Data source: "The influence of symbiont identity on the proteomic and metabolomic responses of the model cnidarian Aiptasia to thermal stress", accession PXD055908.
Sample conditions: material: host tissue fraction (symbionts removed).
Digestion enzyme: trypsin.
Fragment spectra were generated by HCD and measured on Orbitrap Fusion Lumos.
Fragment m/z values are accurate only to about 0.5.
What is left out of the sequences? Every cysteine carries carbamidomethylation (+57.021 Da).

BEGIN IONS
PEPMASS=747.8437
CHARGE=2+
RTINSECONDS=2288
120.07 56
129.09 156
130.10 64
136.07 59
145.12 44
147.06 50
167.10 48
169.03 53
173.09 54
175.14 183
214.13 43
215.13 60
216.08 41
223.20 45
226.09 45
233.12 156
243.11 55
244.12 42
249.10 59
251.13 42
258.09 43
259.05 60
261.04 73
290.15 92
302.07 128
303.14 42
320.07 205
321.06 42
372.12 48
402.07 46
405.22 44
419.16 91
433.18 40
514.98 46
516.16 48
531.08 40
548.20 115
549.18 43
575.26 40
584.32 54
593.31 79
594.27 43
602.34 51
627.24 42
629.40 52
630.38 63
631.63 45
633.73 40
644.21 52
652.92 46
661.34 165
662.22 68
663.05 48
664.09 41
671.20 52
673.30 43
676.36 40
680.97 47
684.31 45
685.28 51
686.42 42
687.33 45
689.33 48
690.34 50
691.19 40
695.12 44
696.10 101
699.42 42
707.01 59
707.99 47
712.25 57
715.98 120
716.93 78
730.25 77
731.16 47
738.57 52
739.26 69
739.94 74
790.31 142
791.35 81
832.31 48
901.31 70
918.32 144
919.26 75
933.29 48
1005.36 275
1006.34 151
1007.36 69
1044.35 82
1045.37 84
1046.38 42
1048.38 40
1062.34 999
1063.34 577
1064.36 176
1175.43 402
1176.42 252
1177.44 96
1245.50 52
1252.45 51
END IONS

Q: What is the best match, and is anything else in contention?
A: ATM[Oxidation]IGSQELEEDR
Confidence in the match: almost certain
Other contenders: none found

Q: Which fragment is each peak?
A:
- 145.12: a2
- 173.09: b2
- 175.14: y1
- 290.15: y2
- 302.07: b3-H2O
- 320.07: b3
- 402.07: y3-NH3
- 405.22: a4
- 419.16: y3
- 433.18: b4
- 548.20: y4
- 644.21: y5-NH3
- 661.34: y5
- 662.22: y5 M+1
- 687.33: b7-H2O
- 790.31: y6
- 791.35: y6 M+1
- 901.31: y7-NH3
- 918.32: y7
- 919.26: y7 M+1
- 1005.36: y8
- 1006.34: y8 M+1
- 1044.35: y9-H2O
- 1045.37: y9-NH3
- 1046.38: y9-NH3 M+1
- 1062.34: y9
- 1063.34: y9 M+1
- 1175.43: y10
- 1176.42: y10 M+1

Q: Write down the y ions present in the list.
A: y1, y2, y3, y4, y5, y6, y7, y8, y9 and y10.

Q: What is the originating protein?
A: Vinculin (A0A913WQC0), residues 811 to 823.